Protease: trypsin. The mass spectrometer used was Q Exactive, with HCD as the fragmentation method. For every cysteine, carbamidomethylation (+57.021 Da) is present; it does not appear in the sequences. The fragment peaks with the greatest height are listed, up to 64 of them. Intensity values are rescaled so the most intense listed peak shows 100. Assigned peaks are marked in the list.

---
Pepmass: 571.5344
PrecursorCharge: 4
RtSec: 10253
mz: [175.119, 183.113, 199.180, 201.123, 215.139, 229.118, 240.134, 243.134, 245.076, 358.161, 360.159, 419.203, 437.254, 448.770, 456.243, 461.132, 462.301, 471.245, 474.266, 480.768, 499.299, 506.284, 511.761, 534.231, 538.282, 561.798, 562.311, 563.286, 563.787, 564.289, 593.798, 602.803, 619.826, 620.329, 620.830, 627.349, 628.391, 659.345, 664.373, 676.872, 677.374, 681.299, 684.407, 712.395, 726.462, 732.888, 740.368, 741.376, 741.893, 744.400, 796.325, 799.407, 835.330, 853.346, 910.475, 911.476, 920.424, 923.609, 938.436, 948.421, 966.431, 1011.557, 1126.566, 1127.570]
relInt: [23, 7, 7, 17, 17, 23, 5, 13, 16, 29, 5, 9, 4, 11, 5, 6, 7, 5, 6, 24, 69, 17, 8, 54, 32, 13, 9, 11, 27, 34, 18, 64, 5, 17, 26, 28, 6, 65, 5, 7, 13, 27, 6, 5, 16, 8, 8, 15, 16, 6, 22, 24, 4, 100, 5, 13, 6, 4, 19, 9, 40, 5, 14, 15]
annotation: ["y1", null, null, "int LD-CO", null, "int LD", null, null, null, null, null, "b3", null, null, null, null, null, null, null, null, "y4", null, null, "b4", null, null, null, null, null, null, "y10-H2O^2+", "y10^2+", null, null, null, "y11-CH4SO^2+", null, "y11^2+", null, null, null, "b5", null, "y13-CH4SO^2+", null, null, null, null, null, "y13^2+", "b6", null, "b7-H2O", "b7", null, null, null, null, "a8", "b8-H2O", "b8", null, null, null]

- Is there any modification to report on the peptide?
  Yes, the peptide has oxidation on M13.

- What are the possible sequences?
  {"RFDDFDGLLDDSM(+15.99)IKPVQR": "99%"}

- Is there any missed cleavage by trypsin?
  1 found, after R1.

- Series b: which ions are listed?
  b3, b4, b5, b6, b7 and b8.

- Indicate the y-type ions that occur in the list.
  y1, y4, y10, y11 and y13.